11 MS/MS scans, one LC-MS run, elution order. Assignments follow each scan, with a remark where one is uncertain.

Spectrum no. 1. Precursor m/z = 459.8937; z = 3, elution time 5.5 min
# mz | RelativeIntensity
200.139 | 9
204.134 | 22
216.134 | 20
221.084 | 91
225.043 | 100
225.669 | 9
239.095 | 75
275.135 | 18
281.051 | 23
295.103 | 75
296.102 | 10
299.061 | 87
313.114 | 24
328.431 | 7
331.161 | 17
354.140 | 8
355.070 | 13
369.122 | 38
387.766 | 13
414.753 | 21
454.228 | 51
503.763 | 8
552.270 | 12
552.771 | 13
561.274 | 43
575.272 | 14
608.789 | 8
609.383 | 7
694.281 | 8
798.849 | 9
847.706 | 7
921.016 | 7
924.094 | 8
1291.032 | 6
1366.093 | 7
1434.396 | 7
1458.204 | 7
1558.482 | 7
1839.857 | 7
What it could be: unassigned

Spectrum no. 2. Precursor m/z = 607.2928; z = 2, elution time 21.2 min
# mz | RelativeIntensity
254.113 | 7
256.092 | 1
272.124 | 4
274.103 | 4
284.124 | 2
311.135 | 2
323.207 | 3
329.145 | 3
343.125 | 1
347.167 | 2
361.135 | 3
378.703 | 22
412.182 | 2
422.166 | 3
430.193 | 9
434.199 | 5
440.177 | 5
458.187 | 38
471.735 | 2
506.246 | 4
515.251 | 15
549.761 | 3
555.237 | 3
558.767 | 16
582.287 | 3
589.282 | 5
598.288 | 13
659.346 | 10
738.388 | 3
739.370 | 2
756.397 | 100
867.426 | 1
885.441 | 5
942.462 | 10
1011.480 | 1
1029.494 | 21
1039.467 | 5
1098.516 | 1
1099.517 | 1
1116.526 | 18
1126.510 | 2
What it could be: unknown

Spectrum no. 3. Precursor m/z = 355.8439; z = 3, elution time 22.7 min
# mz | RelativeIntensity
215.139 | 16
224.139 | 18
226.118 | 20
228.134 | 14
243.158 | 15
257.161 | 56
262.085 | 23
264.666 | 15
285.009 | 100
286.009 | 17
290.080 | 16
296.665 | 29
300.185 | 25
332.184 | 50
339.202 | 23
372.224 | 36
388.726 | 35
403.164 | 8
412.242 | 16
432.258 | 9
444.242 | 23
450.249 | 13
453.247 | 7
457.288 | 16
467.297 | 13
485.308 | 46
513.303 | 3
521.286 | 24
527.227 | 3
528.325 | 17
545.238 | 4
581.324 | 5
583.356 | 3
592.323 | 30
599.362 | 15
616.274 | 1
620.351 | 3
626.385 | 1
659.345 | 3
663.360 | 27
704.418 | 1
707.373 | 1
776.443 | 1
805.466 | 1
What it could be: {"C[+57.0215]ELAAAM[+15.9949]KR": "99%"}
Modifications: carbamidomethylation on C1 and oxidation on M7 | From protein: Lysozyme C (LYZ, P00698) | Position in protein: 24-32 | Protein's organism: Gallus gallus
Peak identities: 262.085 -> a2 | 264.666 -> y5-CH4SO++ | 290.080 -> b2 | 296.665 -> y5++ | 300.185 -> y6-CH4SO++ | 332.184 -> y6++ | 388.726 -> y7++ | 403.164 -> b3 | 444.242 -> y8-H2O++ | 450.249 -> y3 | 453.247 -> y8++ | 457.288 -> y4-CH4SO | 521.286 -> y4 | 527.227 -> b5-H2O | 528.325 -> y5-CH4SO | 545.238 -> b5 | 592.323 -> y5 | 599.362 -> y6-CH4SO | 616.274 -> b6 | 663.360 -> y6 | 776.443 -> y7

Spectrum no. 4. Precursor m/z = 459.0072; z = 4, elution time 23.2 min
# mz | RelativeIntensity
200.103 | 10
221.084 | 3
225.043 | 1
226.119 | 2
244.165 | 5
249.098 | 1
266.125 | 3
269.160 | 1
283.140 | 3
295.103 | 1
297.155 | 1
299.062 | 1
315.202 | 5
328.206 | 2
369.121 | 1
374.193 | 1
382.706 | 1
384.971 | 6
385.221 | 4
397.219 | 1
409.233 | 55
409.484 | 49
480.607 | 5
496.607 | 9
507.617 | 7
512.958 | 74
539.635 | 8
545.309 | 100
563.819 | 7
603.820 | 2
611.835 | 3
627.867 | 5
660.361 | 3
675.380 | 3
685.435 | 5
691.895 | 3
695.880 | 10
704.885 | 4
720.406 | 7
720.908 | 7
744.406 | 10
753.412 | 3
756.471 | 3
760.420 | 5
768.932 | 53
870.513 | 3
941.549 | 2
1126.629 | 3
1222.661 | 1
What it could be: {"GAAPPGQKGQANATRIPAK": "99%"}
Modifications: none | From protein: Microtubule-associated protein tau (MAPT, P10636) | Position in protein: 473-491 | Protein's organism: Homo sapiens
Peak identities: 200.103 -> b3 | 269.160 -> a4 | 283.140 -> int PGQ | 297.155 -> b4 | 315.202 -> y3 | 374.193 -> b9-NH3++ | 382.706 -> b9++ | 385.221 -> int KGQA | 409.233 -> y16++++ | 409.484 -> y16++++ isotope | 480.607 -> y14+++ | 512.958 -> y15+++ | 545.309 -> y16+++ | 563.819 -> y11++ | 627.867 -> y12++ | 685.435 -> y6 | 691.895 -> y13++ | 720.406 -> y14++ | 720.908 -> y14++ isotope | 756.471 -> y7 | 760.420 -> y15-NH3++ | 768.932 -> y15++ | 870.513 -> y8 | 941.549 -> y9 | 1126.629 -> y11

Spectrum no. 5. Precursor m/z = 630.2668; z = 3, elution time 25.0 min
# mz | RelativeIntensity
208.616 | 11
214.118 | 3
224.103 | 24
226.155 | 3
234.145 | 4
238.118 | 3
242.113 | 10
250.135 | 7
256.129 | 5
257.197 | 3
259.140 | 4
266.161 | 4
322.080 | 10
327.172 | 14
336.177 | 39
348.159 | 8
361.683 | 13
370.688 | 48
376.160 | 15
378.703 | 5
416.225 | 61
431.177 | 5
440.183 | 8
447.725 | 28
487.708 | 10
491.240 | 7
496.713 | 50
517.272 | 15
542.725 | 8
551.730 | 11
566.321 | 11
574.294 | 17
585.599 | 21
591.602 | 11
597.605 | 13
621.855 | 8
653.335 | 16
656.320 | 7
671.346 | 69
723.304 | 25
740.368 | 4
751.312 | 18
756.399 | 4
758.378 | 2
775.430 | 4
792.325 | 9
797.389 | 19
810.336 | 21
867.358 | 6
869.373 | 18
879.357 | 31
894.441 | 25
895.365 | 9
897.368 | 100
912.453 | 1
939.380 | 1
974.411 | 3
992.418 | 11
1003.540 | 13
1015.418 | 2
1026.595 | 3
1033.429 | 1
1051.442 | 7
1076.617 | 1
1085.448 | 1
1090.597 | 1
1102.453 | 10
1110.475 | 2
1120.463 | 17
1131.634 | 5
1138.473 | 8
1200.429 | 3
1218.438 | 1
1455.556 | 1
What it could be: {"SGDRSGYSSPGS[+79.9663]PGTPGSR": "95%"}
Modifications: phosphorylation on S12 | From protein: Microtubule-associated protein tau (MAPT, P10636) | Position in protein: 508-526 | Protein's organism: Homo sapiens
Peak identities: 208.616 -> y4++ | 224.103 -> int SPG-H2O | 238.118 -> int PGT-H2O | 242.113 -> int SPG | 250.135 -> y5-H2O++ | 256.129 -> int PGT | 259.140 -> y5++ | 322.080 -> int PGS[+79.9663] | 327.172 -> y7-H2O++ | 336.177 -> y7++ | 370.688 -> y8-H3PO4++ | 416.225 -> y4 | 440.183 -> b9-H2O++ | 447.725 -> y10-H3PO4++ | 487.708 -> y10-H2O++ | 491.240 -> y11-H3PO4++ | 496.713 -> y10++ | 517.272 -> y5 | 574.294 -> y6 | 597.605 -> precursor-H3PO4+++ | 653.335 -> y7-H2O | 671.346 -> y7 | 723.304 -> b7 | 740.368 -> y8-H3PO4 | 792.325 -> b8-H2O | 797.389 -> y9-H3PO4 | 810.336 -> b8 | 869.373 -> a9 | 879.357 -> b9-H2O | 894.441 -> y10-H3PO4 | 895.365 -> y9 | 897.368 -> b9 | 974.411 -> y10-H2O | 992.418 -> y10 | 1033.429 -> b11-H2O | 1051.442 -> b11 | 1120.463 -> b12-H3PO4 | 1200.429 -> b12-H2O | 1218.438 -> b12 | 1455.556 -> b15-H2O

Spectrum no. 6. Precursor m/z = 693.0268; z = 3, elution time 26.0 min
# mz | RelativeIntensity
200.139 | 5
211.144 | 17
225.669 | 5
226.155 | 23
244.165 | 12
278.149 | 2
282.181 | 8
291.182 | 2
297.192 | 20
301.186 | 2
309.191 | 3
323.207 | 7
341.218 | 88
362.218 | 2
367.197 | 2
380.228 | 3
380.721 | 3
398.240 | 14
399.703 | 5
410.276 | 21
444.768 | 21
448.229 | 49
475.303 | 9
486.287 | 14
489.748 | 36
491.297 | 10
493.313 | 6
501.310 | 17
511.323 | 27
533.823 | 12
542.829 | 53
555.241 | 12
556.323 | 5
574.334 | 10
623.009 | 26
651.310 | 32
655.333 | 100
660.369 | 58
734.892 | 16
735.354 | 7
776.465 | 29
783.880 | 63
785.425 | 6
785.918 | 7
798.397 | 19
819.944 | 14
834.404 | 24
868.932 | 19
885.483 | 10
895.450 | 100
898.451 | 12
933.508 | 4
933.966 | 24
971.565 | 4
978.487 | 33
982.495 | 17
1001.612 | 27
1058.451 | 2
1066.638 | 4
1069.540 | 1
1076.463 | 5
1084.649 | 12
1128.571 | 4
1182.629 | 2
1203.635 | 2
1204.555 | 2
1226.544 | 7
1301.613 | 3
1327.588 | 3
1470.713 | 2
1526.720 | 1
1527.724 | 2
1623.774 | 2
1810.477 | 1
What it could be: {"IPAKTPPAPKT[+79.9663]PPSSGEPPK": "99%"}
Modifications: phosphorylation on T11 | From protein: Microtubule-associated protein tau (MAPT, P10636) | Position in protein: 488-507 | Protein's organism: Homo sapiens
Peak identities: 200.139 -> int AK | 211.144 -> b2 | 226.155 -> y2-H2O | 244.165 -> y2 | 282.181 -> b3 | 297.192 -> int PAK | 301.186 -> int AKT | 323.207 -> y3-H2O | 341.218 -> y3 | 367.197 -> int TPPA | 398.240 -> int PAKT | 399.703 -> y8++ | 410.276 -> b4 | 448.229 -> y9++ | 489.748 -> y10-H3PO4++ | 491.297 -> int PPAPK | 493.313 -> b5-H2O | 501.310 -> b10++ | 511.323 -> b5 | 542.829 -> b11-H3PO4++ | 555.241 -> int PPSSGE | 651.310 -> y12++ | 655.333 -> y19+++ | 660.369 -> precursor-H3PO4+++ | 734.892 -> y15-H3PO4++ | 735.354 -> y14++ | 776.465 -> b8 | 783.880 -> y15++ | 798.397 -> y8 | 819.944 -> b17-H3PO4++ | 834.404 -> y16++ | 868.932 -> b17++ | 895.450 -> y9 | 898.451 -> y17++ | 933.508 -> y19-H3PO4++ | 933.966 -> y18++ | 978.487 -> y10-H3PO4 | 982.495 -> y19++ | 1001.612 -> b10 | 1058.451 -> y10-H2O | 1076.463 -> y10 | 1084.649 -> b11-H3PO4 | 1182.629 -> b11 | 1203.635 -> y12-H3PO4 | 1204.555 -> y11 | 1301.613 -> y12

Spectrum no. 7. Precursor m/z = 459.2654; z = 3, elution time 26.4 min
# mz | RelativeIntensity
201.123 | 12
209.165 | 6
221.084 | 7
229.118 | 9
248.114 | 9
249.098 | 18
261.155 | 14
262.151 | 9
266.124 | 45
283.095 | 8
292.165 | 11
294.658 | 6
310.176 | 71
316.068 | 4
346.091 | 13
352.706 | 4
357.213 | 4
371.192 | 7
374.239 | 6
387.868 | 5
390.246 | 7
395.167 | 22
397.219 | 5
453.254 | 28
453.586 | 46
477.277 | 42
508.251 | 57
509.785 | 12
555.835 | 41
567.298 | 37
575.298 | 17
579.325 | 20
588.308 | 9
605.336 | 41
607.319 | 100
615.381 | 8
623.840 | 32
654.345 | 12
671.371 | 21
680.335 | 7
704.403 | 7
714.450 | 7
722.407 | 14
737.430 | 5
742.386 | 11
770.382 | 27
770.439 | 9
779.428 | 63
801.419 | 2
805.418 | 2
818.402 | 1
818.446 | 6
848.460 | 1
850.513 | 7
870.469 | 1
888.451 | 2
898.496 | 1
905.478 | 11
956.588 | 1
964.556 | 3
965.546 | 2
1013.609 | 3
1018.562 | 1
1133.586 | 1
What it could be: {"HQPGGGKVQIINK": "99%"}
Modifications: none | From protein: Microtubule-associated protein tau (MAPT, P10636) | Position in protein: 585-597 | Protein's organism: Homo sapiens
Peak identities: 248.114 -> b2-H2O | 249.098 -> b2-NH3 | 261.155 -> y2 | 266.124 -> b2 | 357.213 -> y3-NH3 | 374.239 -> y3 | 397.219 -> int PGGGK | 453.586 -> precursor-NH3+++ | 555.835 -> y11++ | 615.381 -> y5 | 714.450 -> y6 | 956.588 -> y9 | 1013.609 -> y10

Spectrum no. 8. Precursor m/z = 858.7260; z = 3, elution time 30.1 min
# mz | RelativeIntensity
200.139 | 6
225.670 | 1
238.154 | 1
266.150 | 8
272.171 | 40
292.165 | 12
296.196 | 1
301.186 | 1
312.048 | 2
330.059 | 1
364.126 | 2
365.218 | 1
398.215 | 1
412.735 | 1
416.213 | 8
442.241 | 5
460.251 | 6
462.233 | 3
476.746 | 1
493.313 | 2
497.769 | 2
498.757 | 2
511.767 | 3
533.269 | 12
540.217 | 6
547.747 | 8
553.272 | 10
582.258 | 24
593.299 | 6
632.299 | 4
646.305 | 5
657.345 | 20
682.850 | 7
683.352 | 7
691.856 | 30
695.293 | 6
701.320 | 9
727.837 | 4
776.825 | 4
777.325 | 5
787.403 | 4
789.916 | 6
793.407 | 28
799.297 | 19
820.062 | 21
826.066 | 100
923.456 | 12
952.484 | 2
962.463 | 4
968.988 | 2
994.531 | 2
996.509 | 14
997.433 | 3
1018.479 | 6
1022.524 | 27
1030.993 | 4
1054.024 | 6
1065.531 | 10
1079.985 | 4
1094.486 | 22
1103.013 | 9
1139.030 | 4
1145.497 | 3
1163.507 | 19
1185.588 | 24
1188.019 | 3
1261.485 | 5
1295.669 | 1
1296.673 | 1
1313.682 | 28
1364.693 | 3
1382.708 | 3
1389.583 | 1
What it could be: {"AKTDHGAEIVYKS[+79.9663]PVVSGDTS[+79.9663]PR": "85%", "AKTDHGAEIVYKS[+79.9663]PVVS[+79.9663]GDTSPR": "5%"}
Modifications: phosphorylation on S13 and phosphorylation on S21 | From protein: Microtubule-associated protein tau (MAPT, P10636) | Position in protein: 701-723 | Protein's organism: Homo sapiens
Peak identities for the leading candidate: 200.139 -> b2 | 272.171 -> y2 | 292.165 -> int YK | 296.196 -> int PVV | 301.186 -> b3 | 364.126 -> int S[+79.9663]PV | 416.213 -> b4 | 442.241 -> y4-H3PO4 | 462.233 -> b9++ | 498.757 -> y10-H3PO4++ | 511.767 -> b10++ | 540.217 -> y4 | 547.747 -> y10++ | 553.272 -> b5 | 582.258 -> y11-H3PO4++ | 593.299 -> b11++ | 646.305 -> y12-H3PO4++ | 657.345 -> b12++ | 691.856 -> b13-H3PO4++ | 695.293 -> y12++ | 701.320 -> y7-H3PO4 | 727.837 -> y13-H3PO4++ | 776.825 -> y13++ | 777.325 -> y13++ isotope | 789.916 -> b15-H3PO4++ | 799.297 -> y7 | 826.066 -> precursor-H3PO4+++ | 923.456 -> b9 | 962.463 -> y18-H3PO4++ | 968.988 -> b19-H3PO4++ | 994.531 -> a10 | 996.509 -> y10-H3PO4 | 997.433 -> y9 | 1022.524 -> b10 | 1030.993 -> y19-H3PO4++ | 1079.985 -> y19++ | 1094.486 -> y10 | 1103.013 -> b21-H3PO4++ | 1139.030 -> y21-H3PO4++ | 1163.507 -> y11-H3PO4 | 1185.588 -> b11 | 1188.019 -> y21++ | 1261.485 -> y11 | 1295.669 -> b12-H2O | 1296.673 -> b12-H2O isotope | 1313.682 -> b12 | 1382.708 -> b13-H3PO4 | 1389.583 -> y12

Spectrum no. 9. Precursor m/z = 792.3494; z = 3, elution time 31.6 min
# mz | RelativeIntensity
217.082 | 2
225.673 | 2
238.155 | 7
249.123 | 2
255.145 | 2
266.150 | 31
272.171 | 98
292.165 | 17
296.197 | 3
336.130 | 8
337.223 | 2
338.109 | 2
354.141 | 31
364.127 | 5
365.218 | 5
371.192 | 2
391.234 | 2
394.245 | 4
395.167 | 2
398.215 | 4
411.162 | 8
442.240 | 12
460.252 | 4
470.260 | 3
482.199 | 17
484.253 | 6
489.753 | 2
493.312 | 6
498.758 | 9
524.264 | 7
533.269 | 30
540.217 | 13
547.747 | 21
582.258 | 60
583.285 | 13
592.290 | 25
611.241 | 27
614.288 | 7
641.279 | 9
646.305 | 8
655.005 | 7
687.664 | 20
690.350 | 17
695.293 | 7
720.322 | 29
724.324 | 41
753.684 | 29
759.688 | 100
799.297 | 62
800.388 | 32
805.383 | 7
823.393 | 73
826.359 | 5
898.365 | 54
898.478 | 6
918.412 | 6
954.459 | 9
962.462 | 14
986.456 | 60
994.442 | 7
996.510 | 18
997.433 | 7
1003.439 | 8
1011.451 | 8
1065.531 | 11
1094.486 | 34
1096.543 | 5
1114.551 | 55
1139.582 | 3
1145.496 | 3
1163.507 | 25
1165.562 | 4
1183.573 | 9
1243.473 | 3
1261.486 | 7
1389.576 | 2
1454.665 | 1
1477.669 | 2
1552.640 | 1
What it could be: {"TDHGAEIVYKS[+79.9663]PVVSGDTS[+79.9663]PR": "90%", "TDHGAEIVYKS[+79.9663]PVVSGDT[+79.9663]SPR": "5%"}
Modifications: phosphorylation on S11 and phosphorylation on S19 | From protein: Microtubule-associated protein tau (MAPT, P10636) | Position in protein: 703-723 | Protein's organism: Homo sapiens
Peak identities for the leading candidate: 217.082 -> b2 | 255.145 -> y2-NH3 | 272.171 -> y2 | 292.165 -> int YK | 296.197 -> int PVV | 336.130 -> b3-H2O | 354.141 -> b3 | 364.127 -> int S[+79.9663]PV | 371.192 -> int GAEI | 391.234 -> int VYK | 395.167 -> int HGAE | 411.162 -> b4 | 442.240 -> y4-H3PO4 | 482.199 -> b5 | 498.758 -> y10-H3PO4++ | 540.217 -> y4 | 547.747 -> y10++ | 582.258 -> y11-H3PO4++ | 592.290 -> b11-H3PO4++ | 611.241 -> b6 | 614.288 -> y6-H3PO4 | 641.279 -> b11++ | 646.305 -> y12-H3PO4++ | 690.350 -> b13-H3PO4++ | 695.293 -> y12++ | 720.322 -> y19+++ | 724.324 -> b7 | 759.688 -> precursor-H3PO4+++ | 799.297 -> y7 | 800.388 -> y8-H3PO4 | 805.383 -> b8-H2O | 823.393 -> b8 | 826.359 -> y14++ | 898.365 -> y8 | 918.412 -> b17++ | 962.462 -> y18-H3PO4++ | 986.456 -> b9 | 996.510 -> y10-H3PO4 | 997.433 -> y9 | 1003.439 -> b19-H3PO4++ | 1011.451 -> y18++ | 1094.486 -> y10 | 1096.543 -> b10-H2O | 1114.551 -> b10 | 1163.507 -> y11-H3PO4 | 1183.573 -> b11-H3PO4 | 1243.473 -> y11-H2O | 1261.486 -> y11 | 1389.576 -> y12 | 1454.665 -> y13-H3PO4 | 1477.669 -> b13 | 1552.640 -> y13

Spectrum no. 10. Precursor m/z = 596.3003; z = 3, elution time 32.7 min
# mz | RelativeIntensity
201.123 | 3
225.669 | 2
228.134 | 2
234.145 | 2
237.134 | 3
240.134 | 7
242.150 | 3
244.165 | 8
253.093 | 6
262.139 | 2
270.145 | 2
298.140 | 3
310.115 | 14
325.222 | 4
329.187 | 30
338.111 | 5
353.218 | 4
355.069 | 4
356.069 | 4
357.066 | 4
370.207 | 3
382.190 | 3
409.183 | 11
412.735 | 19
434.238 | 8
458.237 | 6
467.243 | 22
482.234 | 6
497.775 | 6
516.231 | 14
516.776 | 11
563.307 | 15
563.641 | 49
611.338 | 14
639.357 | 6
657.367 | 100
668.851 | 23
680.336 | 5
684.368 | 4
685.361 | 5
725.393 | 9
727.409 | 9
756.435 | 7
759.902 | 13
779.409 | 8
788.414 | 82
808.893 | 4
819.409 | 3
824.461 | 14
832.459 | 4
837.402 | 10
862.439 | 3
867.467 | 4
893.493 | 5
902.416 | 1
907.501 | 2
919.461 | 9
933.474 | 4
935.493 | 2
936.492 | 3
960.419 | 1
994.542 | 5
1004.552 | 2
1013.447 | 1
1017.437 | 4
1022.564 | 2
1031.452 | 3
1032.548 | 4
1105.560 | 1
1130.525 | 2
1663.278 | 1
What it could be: {"IGS[+79.9663]LDNITHVPGGGNKK": "99%"}
Modifications: phosphorylation on S3 | From protein: Microtubule-associated protein tau (MAPT, P10636) | Position in protein: 671-687 | Protein's organism: Homo sapiens
Peak identities: 228.134 -> int NI | 237.134 -> int HV | 240.134 -> b3-H3PO4 | 310.115 -> a3 | 329.187 -> y7++ | 338.111 -> b3 | 353.218 -> b4-H3PO4 | 370.207 -> y8-NH3++ | 467.243 -> b9-H3PO4++ | 497.775 -> y10++ | 516.231 -> b9++ | 516.776 -> b10-H3PO4++ | 563.641 -> precursor-H3PO4+++ | 611.338 -> y12++ | 657.367 -> y7 | 668.851 -> y13++ | 725.393 -> y14++ | 756.435 -> y8 | 759.902 -> y15-H3PO4++ | 788.414 -> y16-H3PO4++ | 808.893 -> y15++ | 837.402 -> y16++ | 893.493 -> y9 | 933.474 -> b9-H3PO4 | 994.542 -> y10 | 1013.447 -> b9-H2O | 1031.452 -> b9 | 1032.548 -> b10-H3PO4 | 1130.525 -> b10

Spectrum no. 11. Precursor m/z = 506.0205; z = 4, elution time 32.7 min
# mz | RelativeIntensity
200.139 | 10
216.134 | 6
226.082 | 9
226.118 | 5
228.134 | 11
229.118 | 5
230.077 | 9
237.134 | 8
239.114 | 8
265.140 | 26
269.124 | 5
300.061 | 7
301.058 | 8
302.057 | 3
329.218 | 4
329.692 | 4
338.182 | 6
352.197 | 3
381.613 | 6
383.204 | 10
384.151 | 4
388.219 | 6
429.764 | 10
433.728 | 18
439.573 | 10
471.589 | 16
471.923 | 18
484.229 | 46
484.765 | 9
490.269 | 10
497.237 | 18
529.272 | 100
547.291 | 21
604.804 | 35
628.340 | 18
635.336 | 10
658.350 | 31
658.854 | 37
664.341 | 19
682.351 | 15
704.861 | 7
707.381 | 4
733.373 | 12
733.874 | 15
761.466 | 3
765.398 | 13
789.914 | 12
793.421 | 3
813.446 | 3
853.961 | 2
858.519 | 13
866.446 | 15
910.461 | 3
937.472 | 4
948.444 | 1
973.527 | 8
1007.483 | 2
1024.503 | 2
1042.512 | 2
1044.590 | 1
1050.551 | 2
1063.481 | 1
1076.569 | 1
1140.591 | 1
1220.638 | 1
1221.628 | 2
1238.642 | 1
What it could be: {"VQSKIGSLDNITHVPGGGNK": "90%"}
Modifications: none | From protein: Microtubule-associated protein tau (MAPT, P10636) | Position in protein: 667-686 | Protein's organism: Homo sapiens
Peak identities: 200.139 -> a2 | 216.134 -> int SK | 228.134 -> b2 | 229.118 -> int LD | 230.077 -> int DN | 237.134 -> int HV | 239.114 -> int TH | 265.140 -> y6++ | 269.124 -> int PGGG | 329.218 -> int SKI | 338.182 -> int THV | 352.197 -> int ITH | 383.204 -> y8++ | 433.728 -> y9++ | 490.269 -> y10++ | 529.272 -> y6 | 547.291 -> y11++ | 604.804 -> y12++ | 628.340 -> y7 | 704.861 -> y14++ | 733.373 -> y15++ | 733.874 -> y15++ isotope | 765.398 -> y8 | 789.914 -> y16++ | 853.961 -> y17++ | 866.446 -> y9

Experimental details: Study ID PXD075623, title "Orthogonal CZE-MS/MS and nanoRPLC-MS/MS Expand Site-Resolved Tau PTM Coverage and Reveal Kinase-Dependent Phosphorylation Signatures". Derived from Homo sapiens. Recombinant human tau isoforms (2N4R, 1N4R, 0N3R) were phosphorylated in vitro by different kinases (GSK3β, TTBK1, DYRK1A, CDK) or left untreated, to map kinase-specific phosphorylation, acetylation and methylation sites. Digests were analyzed by both CZE-MS/MS and nanoRPLC-MS/MS in technical triplicates, and site lists were compiled across platforms. Sample details: material: recombinant tau protein; treatment: GSK3β in vitro phosphorylation; tau isoform: 2N4R. The digesting enzyme was trypsin. Tandem mass spectra were obtained on Orbitrap Exploris 480 by means of HCD fragmentation.